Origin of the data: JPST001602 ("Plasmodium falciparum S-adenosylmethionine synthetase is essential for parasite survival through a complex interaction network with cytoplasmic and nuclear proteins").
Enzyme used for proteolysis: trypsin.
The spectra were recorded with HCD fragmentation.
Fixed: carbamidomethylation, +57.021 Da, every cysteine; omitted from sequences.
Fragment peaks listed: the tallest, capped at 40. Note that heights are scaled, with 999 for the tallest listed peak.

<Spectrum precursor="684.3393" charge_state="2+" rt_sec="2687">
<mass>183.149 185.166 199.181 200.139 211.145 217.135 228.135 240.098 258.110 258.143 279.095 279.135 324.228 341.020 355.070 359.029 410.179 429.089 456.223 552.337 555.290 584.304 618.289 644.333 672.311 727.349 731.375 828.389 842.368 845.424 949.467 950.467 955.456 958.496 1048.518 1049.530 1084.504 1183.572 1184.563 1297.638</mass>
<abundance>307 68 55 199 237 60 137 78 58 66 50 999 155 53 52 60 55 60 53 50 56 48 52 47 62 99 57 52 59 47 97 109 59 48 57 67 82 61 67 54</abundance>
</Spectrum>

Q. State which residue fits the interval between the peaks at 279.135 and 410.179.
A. A residue mass of 131.040, that of methionine (M), matches the observed gap of 131.044.

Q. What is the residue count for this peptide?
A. Residue count: 11.

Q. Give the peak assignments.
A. {"y2": 279.135, "a2": 200.139, "b2": 228.135, "b6": 731.375, "y3": 410.179, "b7-NH3": 828.389, "b8": 958.496, "b5": 584.304, "b7": 845.424}

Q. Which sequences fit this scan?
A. NILNEFNIMPY
Posterior probability: 99%